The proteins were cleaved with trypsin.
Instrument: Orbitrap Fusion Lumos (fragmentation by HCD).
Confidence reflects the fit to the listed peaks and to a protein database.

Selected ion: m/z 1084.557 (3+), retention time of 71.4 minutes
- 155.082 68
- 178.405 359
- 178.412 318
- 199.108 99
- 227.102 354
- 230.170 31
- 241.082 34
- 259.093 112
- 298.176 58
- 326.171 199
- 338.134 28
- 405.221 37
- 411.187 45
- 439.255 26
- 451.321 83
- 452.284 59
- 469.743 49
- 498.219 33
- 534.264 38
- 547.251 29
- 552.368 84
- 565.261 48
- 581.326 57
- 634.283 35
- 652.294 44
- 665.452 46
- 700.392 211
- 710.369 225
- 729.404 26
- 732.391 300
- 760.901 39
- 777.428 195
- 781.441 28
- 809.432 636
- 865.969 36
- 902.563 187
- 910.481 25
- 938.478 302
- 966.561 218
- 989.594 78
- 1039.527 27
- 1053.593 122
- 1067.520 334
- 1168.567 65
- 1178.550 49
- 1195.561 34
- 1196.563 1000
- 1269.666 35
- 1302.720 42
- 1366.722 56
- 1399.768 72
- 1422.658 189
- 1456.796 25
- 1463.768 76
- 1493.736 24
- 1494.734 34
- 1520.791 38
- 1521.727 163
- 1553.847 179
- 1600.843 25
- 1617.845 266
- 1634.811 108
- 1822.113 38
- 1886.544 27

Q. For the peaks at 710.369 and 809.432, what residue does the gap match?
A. Taking the difference yields 99.063, in agreement with valine (V), residue mass 99.068.

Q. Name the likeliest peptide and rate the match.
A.
1. (+304.21)-FEEVEEEPEVIPGPPSESPGM(+15.99)LTK(+304.21) (almost certain, 99%)

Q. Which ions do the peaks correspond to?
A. 451.321 [y1]; 552.368 [y2]; 665.452 [y3]; 966.561 [y6]; 1053.593 [y7]; 1269.666 [y9]; 1366.722 [y10]; 1463.768 [y11]; 732.391 [y11 2+]; 1520.791 [y12]; 760.901 [y12 2+]; 1617.845 [y13]; 865.969 [y14 2+]; 452.284 [b1]; 581.326 [b2]; 710.369 [b3]; 809.432 [b4]; 938.478 [b5]; 1067.520 [b6]; 1196.563 [b7]; 1422.658 [b9]; 1521.727 [b10]; 1634.811 [b11]; 902.563 [y6-CH4SO]; 989.594 [y7-CH4SO]; 1302.720 [y10-CH4SO]; 1399.768 [y11-CH4SO]; 700.392 [y11-CH4SO 2+]; 1456.796 [y12-CH4SO]; 1553.847 [y13-CH4SO]; 1178.550 [b7-H2O]; 781.441 [a4]; 910.481 [a5]; 1039.527 [a6]; 1168.567 [a7]; 1493.736 [a10]; 155.082 [int PG]; 199.108 [int EP-CO]; 227.102 [int EP]; 241.082 [int EE-H2O]; 259.093 [int EE]; 326.171 [int PEV]; 411.187 [int PPSE]; 439.255 [int PEVI]; 498.219 [int PPSES]; 565.261 [int PGPPSE]; 1494.734 [a10 iso1]